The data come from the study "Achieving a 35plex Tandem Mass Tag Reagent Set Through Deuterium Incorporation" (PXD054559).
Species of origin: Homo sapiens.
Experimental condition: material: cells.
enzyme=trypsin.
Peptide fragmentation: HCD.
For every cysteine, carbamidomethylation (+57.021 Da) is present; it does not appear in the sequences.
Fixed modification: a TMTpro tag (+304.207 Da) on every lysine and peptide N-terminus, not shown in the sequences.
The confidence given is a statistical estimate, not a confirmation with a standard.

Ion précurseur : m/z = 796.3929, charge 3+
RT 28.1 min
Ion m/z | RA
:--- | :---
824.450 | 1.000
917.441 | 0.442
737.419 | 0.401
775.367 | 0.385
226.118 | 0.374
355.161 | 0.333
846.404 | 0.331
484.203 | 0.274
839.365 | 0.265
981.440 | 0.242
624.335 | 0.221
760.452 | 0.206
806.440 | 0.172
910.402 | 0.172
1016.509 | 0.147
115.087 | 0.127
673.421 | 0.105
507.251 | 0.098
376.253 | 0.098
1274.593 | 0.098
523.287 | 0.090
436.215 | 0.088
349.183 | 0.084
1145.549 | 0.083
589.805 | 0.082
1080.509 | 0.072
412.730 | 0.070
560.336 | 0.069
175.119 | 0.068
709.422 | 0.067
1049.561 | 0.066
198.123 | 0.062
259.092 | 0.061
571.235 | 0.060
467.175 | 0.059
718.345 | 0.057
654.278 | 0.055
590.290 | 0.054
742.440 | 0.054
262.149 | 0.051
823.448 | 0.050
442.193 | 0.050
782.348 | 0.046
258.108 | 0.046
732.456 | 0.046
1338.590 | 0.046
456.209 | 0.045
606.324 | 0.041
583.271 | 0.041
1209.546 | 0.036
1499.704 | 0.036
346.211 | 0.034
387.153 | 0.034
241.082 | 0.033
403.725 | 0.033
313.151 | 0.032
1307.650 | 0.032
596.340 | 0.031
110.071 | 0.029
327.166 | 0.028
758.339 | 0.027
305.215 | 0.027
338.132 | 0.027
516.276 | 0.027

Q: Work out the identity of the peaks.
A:
175.119  y1
262.149  y2
349.183  y3
436.215  y4
507.251  y5
782.348  y7
839.365  y8
910.402  y9
981.440  y10
1080.509  y11
1209.546  y12
1338.590  y13
376.253  b1
523.287  b2
624.335  b3
737.419  b4
824.450  b5
1049.561  b7
1307.650  b9
590.290  y6-CH4SO
718.345  y7-CH4SO
775.367  y8-CH4SO
846.404  y9-CH4SO
917.441  y10-CH4SO
1016.509  y11-CH4SO
1145.549  y12-CH4SO
1274.593  y13-CH4SO
1499.704  y15-CH4SO
560.336  b3-CH4SO
606.324  b3-H2O
673.421  b4-CH4SO
760.452  b5-CH4SO
806.440  b5-H2O
596.340  a3
709.422  a4
198.123  PQ-CO internal
226.118  PQ internal
241.082  EE-H2O internal
258.108  QE internal
259.092  EE internal
313.151  SPQ internal
355.161  PQE internal
387.153  QEE internal
442.193  SPQE internal
484.203  PQEE internal
583.271  PQEEV internal
305.215  intact tag

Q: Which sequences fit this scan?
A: AM(ox)TLSPQEEVAAGQM(ox)ASSSR
Certainty: probable, 90%
Also possible: n/a

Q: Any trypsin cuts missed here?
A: None present.

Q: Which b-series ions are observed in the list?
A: b1, b2, b3, b4, b5, b7 and b9.

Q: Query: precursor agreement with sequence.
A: m/z calculated: 796.3882. Resulting error: +5.8 ppm.

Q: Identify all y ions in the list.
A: y1, y2, y3, y4, y5, y7, y8, y9, y10, y11, y12 and y13.